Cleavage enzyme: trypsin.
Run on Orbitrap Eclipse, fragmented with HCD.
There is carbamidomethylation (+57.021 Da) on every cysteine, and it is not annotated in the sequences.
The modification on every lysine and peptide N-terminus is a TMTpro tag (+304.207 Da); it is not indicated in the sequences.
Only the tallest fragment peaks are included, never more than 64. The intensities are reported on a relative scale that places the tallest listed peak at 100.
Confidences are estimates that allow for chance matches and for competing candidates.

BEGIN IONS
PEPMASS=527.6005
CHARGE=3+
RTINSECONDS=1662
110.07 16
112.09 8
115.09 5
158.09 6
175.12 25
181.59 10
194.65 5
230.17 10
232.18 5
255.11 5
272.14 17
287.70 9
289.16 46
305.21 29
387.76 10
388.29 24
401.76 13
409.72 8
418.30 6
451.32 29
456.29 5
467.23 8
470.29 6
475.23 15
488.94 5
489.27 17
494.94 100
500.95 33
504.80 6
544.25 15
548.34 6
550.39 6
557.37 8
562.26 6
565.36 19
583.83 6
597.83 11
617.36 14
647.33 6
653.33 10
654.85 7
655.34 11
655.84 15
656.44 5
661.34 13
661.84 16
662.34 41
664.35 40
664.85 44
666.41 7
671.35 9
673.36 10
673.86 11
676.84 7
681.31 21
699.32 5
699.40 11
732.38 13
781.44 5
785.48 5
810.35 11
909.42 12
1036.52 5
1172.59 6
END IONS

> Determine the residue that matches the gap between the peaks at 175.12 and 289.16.
The separation is 114.04, consistent with asparagine (N) at residue mass 114.04.

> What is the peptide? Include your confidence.
LRVEHS(ph)GENR (99%)

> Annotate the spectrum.
- 175.12: y1+
- 289.16: y2+
- 475.23: y4+
- 418.30: b1+
- 287.70: b2++
- 401.76: b4++
- 470.29: b5++
- 158.09: y1-NH3+
- 272.14: y2-NH3+
- 544.25: y5-H3PO4+
- 681.31: y6-H3PO4+
- 810.35: y7-H3PO4+
- 909.42: y8-H3PO4+
- 557.37: b2-NH3+
- 656.44: b3-NH3+
- 785.48: b4-NH3+
- 504.80: b6-H3PO4++
- 597.83: b8-H3PO4++
- 654.85: b9-H3PO4++
- 494.94: precursor-H3PO4+++
- 110.07: imm. H
- 112.09: imm. R-NH3
- 305.21: intact tag
- 655.34: b9-H3PO4++ isotope
- 655.84: b9-H3PO4++ 2nd isotope

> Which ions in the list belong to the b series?
b1, b2, b4 and b5.

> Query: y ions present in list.
y1, y2 and y4.